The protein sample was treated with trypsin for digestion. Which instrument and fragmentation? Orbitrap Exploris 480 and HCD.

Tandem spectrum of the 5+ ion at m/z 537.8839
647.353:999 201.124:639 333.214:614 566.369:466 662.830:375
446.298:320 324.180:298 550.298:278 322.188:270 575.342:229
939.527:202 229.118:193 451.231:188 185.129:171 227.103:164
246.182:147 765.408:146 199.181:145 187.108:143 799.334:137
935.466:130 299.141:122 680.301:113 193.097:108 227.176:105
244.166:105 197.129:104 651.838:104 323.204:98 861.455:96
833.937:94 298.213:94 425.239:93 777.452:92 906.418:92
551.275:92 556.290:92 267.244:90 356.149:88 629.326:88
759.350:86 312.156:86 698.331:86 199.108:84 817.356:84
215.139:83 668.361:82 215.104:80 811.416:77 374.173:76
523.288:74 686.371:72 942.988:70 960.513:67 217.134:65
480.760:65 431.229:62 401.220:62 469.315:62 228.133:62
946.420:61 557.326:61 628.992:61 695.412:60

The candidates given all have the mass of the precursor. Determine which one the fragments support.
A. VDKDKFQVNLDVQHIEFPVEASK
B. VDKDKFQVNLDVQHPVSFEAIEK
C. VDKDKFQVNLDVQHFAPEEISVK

Selected: C, VDKDKFQVNLDVQHFAPEEISVK. Totals of matched b and y ions: 9 for A, 9 for B and 16 for C.

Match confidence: 0.99
Fragment matches:
y2	246.182
y3	333.214
y4	446.298
y5	575.342
y7^2+	401.220
b2	215.104
b7	861.455
b7^2+	431.229
b8	960.513
b8^2+	480.760
b11^2+	651.838
b13^2+	765.408
b14^2+	833.937
b14^3+	556.290
b16^2+	942.988
b16^3+	628.992
y4-17^2+	215.139
y5-18	557.326
y6-18	686.371
a2	187.108
internal PEE	356.149
b16^3+ isotope	629.326